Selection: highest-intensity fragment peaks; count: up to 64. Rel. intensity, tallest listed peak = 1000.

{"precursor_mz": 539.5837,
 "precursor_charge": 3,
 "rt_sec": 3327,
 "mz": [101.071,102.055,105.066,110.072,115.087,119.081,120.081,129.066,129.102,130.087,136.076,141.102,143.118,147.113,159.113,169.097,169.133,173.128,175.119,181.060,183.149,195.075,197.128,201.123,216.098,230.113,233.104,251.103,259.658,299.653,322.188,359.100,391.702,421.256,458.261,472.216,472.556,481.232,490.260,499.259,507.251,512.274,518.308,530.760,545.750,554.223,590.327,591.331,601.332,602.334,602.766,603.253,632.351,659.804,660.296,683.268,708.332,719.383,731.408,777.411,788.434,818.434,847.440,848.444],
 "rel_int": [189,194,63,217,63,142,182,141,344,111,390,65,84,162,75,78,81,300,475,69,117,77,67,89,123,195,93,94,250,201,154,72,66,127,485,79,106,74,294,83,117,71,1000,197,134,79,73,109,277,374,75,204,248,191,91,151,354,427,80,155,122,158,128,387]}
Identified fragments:
101.071: Imm-Q
102.055: Imm-E
120.081: Imm-F
136.076: Imm-Y
175.119: y1
259.658: y4++
322.188: y2
421.256: y3
518.308: y4
554.223: b4
632.351: y5
683.268: b5
719.383: y6
847.440: y7
Top hit: M(ox)KDYESQSNPVFR, very strong
Modified residues: oxidation on M1
Molecular formula: C69H105N19O24S
Monoisotopic mass: 1615.7301 Da
Precursor error: -0.5 ppm
Bond coverage: 9 of 12
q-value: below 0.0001
Protein: Chloride channel CLIC-like protein 1 (Clcc1, Q99LI2)
Organism: Mus musculus
Measured neutral mass: 1615.729 Da
Order taken from the database: M1-Y4

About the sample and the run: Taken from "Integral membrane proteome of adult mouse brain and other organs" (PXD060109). The sample originates from Mus musculus. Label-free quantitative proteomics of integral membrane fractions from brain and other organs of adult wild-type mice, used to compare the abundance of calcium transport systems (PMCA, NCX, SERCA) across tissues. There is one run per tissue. The peptides come from proteins digested with trypsin.